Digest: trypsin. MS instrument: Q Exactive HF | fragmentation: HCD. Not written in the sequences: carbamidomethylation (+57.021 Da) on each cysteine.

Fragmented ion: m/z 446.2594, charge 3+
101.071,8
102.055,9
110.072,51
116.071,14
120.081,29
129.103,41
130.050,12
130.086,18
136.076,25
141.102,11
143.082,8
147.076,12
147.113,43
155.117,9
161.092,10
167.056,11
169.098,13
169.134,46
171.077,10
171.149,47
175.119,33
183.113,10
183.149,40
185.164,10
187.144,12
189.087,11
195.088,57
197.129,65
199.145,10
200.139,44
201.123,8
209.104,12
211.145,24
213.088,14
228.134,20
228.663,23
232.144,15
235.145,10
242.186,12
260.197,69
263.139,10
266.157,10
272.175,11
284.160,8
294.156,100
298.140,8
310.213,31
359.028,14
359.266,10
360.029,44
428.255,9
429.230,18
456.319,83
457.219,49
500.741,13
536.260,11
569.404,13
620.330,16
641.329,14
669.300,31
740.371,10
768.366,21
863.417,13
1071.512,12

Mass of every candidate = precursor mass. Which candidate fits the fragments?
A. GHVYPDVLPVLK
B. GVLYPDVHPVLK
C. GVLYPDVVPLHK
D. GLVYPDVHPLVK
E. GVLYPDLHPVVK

A (GHVYPDVLPVLK). In terms of matched b and y ions, the counts are 11 for A, 5 for B, 1 for C, 4 for D and 1 for E.

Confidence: 0.99
Marked peaks:
| m/z | ion |
|---|---|
| 110.072 | imm(H) |
| 129.103 | y1-H2O |
| 130.086 | y1-NH3 |
| 136.076 | imm(Y) |
| 147.113 | y1 |
| 169.134 | internal PV-CO |
| 183.149 | internal LP-CO |
| 195.088 | b2 |
| 197.129 | internal PV |
| 211.145 | internal LP |
| 213.088 | internal PD |
| 228.663 | y4²⁺ |
| 235.145 | internal VY-CO |
| 242.186 | y2-H2O |
| 260.197 | y2 |
| 263.139 | internal VY |
| 294.156 | b3 |
| 310.213 | internal VLP |
| 359.266 | y3 |
| 456.319 | y4 |
| 457.219 | b4 |
| 536.260 | b5-H2O |
| 569.404 | y5 |
| 669.300 | b6 |
| 740.371 | a7 |
| 768.366 | b7 |